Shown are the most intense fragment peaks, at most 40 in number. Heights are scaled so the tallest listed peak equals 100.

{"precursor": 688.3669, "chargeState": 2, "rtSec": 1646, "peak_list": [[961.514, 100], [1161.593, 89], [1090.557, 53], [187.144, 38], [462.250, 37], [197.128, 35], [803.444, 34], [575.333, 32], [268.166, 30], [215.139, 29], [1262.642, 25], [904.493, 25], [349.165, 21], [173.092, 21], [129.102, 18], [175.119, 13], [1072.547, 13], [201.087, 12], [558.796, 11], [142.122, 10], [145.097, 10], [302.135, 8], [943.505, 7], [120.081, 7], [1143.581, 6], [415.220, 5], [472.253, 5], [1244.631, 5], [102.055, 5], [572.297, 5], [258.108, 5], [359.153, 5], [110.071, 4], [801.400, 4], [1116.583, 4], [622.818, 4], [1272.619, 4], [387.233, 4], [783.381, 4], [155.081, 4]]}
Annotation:
175.119 → y1+ +R
349.165 → y2+ +C[Propionamide]
462.250 → y3+ +I
575.333 → y4+ +I
803.444 → y6+ +DL
904.493 → y7+ +T
961.514 → y8+ +G
1090.557 → y9+ +E
1161.593 → y10+ +A
1262.642 → y11+ +T
215.139 → b2+ +IT
415.220 → b4+ +AE
801.400 → b8+
943.505 → y8-H2O+
472.253 → y8-H2O++
1072.547 → y9-H2O+
1143.581 → y10-H2O+
572.297 → y10-H2O++
1244.631 → y11-H2O+
622.818 → y11-H2O++
197.128 → b2-H2O+
268.166 → b3-H2O+
783.381 → b8-H2O+
187.144 → a2+
145.097 → TA-CO internal
155.081 → TA-H2O internal
173.092 → TA internal
201.087 → AE internal
258.108 → AEG internal
302.135 → TAE internal
359.153 → TAEG internal
102.055 → imm(E)
ID: ITAEGTDLIIC[Propionamide]R (90%)
Theoretical neutral mass: 1374.7177 Da; Error: +1.1 ppm; Intensity explained: 92%; Bond coverage: 10 of 11; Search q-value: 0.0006; Taxon: Akkermansia muciniphila; Stretches of unproven order: D7-L8

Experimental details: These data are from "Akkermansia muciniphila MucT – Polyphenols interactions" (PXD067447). Sample from Akkermansia muciniphila ATCC BAA-835. Recorded for this sample: strain: MucT (ATCC BAA-835); material: cells; medium: basal medium; treatment: vehicle control; time: 21 h. The proteins underwent trypsin digestion. Peptides were fragmented with HCD and the spectra were recorded on Orbitrap Exploris 480.